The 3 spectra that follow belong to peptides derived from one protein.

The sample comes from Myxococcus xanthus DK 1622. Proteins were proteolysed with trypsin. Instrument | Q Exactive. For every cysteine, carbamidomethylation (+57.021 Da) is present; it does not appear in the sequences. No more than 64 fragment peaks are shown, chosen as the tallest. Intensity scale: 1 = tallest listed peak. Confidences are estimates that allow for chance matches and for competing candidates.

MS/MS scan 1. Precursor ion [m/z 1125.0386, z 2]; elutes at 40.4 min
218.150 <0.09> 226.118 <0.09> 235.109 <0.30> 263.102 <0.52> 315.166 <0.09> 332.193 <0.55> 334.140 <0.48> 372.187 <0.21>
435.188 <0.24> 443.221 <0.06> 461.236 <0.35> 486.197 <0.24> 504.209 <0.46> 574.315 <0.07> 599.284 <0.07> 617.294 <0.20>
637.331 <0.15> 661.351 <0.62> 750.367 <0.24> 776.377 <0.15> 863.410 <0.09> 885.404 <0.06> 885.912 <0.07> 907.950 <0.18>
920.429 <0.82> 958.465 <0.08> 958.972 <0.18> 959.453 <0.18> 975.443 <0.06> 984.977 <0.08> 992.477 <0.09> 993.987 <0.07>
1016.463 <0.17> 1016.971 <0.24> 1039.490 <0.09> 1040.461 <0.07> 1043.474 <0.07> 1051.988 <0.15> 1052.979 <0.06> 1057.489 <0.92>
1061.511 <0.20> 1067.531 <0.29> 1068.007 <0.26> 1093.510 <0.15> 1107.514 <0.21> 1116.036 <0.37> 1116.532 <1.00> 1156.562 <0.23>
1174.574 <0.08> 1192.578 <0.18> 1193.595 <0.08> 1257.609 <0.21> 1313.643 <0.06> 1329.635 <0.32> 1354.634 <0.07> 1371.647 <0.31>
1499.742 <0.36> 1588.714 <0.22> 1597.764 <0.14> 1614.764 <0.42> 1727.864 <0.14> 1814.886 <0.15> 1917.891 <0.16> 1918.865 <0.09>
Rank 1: DFATSIDKNTVHGSDSLENAK
How sure: very high, 99%
Identified fragments:
y2: 218.150
y3: 332.193
y4: 461.236
y5: 574.315
y6: 661.351
y7: 776.377
y8: 863.410
y9: 920.429
y10: 1057.489
y11: 1156.562
y12: 1257.609
y13: 1371.647
y14: 1499.742
y14²⁺: 750.367
y15: 1614.764
y16: 1727.864
y17: 1814.886
y17²⁺: 907.950
y18²⁺: 958.465
y19²⁺: 993.987
y20²⁺: 1067.531
b2: 263.102
b3: 334.140
b4: 435.188
b9: 992.477
b10: 1093.510
b11: 1192.578
b12: 1329.635
b15: 1588.714
b18: 1917.891
b18²⁺: 959.453
b19²⁺: 1016.463
b20²⁺: 1051.988
y3-NH3: 315.166
y4-H2O: 443.221
y10-H2O: 1039.490
y10-NH3: 1040.461
y13-NH3: 1354.634
y15-NH3: 1597.764
y19-H2O²⁺: 984.977
b5-H2O: 504.209
b6-H2O: 617.294
b9-NH3: 975.443
b11-H2O: 1174.574
b17-H2O²⁺: 885.912
b20-NH3²⁺: 1043.474
a2: 235.109
prec-H2O²⁺: 1116.036
prec-NH3²⁺: 1116.532
y18²⁺ iso1: 958.972
b19²⁺ iso1: 1016.971

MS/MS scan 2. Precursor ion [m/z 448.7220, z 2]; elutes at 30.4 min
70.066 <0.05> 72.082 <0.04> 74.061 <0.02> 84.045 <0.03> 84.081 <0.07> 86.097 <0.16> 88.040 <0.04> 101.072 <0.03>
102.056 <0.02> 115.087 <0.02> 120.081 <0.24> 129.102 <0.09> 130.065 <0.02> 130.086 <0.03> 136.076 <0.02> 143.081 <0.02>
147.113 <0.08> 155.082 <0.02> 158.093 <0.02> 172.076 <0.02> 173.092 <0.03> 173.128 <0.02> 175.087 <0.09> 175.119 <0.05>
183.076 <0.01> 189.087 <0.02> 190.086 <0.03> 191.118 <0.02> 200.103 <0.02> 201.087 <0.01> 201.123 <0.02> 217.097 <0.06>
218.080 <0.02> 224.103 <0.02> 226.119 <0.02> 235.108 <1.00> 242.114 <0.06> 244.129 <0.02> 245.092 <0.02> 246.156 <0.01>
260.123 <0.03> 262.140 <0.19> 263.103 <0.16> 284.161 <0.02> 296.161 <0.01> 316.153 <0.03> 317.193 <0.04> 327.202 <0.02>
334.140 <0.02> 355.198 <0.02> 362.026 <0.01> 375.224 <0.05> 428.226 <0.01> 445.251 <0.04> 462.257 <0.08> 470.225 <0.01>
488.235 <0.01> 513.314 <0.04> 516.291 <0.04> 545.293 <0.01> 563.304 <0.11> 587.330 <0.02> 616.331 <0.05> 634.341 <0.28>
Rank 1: DFATSIDK
How sure: very high, 99%
Identified fragments:
y1: 147.113
y2: 262.140
y3: 375.224
y4: 462.257
y5: 563.304
y6: 634.341
b2: 263.103
b3: 334.140
y1-H2O: 129.102
y1-NH3: 130.086
y2-H2O: 244.129
y5-H2O: 545.293
y6-H2O: 616.331
b2-H2O: 245.092
a1: 88.040
a2: 235.108
internal AT-H2O: 155.082
internal AT: 173.092
internal SI-CO: 173.128
internal TS: 189.087
internal SI: 201.123
internal ATS-H2O: 242.114
internal ATS: 260.123
internal SID: 316.153
T immonium: 74.061
K-NH3 immonium: 84.081
L/I immonium: 86.097
F immonium: 120.081
Probable co-eluting peptide: LKLEEAAAAQAAR/3 at m/z 447.92, with y1 175.119, y2 246.156, y3 317.193, y4 445.251, y5 516.291, y6 587.330

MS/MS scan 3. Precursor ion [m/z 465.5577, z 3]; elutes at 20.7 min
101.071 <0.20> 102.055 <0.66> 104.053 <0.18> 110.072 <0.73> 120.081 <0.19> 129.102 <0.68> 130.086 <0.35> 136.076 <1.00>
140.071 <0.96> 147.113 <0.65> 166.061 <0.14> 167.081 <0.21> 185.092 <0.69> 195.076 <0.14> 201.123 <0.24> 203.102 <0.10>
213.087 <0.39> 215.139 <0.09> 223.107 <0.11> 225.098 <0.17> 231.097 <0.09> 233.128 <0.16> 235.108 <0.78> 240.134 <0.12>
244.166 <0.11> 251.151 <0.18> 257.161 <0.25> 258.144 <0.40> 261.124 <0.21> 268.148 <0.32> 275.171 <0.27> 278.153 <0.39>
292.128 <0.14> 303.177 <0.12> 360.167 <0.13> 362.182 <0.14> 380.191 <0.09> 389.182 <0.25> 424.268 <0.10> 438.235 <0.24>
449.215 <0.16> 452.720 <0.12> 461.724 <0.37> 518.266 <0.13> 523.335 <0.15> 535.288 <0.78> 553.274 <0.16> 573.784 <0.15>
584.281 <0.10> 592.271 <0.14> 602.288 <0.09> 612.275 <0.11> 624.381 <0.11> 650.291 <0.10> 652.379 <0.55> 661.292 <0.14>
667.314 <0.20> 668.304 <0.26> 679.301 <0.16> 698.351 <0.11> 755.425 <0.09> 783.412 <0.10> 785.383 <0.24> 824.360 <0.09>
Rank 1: ETEIHSYPYQK
How sure: very high, 99%
Identified fragments:
y1: 147.113
y2: 275.171
y3: 438.235
y4: 535.288
y4²⁺: 268.148
y5: 698.351
y6: 785.383
y7²⁺: 461.724
y8²⁺: 518.266
b2: 231.097
y1-H2O: 129.102
y1-NH3: 130.086
y2-H2O: 257.161
y2-NH3: 258.144
y7-H2O²⁺: 452.720
y9-H2O²⁺: 573.784
b2-H2O: 213.087
b5-H2O: 592.271
b6-H2O: 679.301
a1: 102.055
a2: 203.102
internal HS: 225.098
internal YP-CO: 233.128
internal IH: 251.151
internal YP: 261.124
internal YQ: 292.128
internal EIH-H2O: 362.182
internal EIH: 380.191
internal PYQ: 389.182
Q immonium: 101.071
H immonium: 110.072
Y immonium: 136.076

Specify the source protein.
Nucleoside diphosphate kinase (ndk, Q1D6I7).

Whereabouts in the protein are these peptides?
DFATSIDK (106-113), DFATSIDKNTVHGSDSLENAK (106-126), ETEIHSYPYQK (135-145).

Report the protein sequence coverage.
The coverage comes to 32 of 145 residues, or 22%.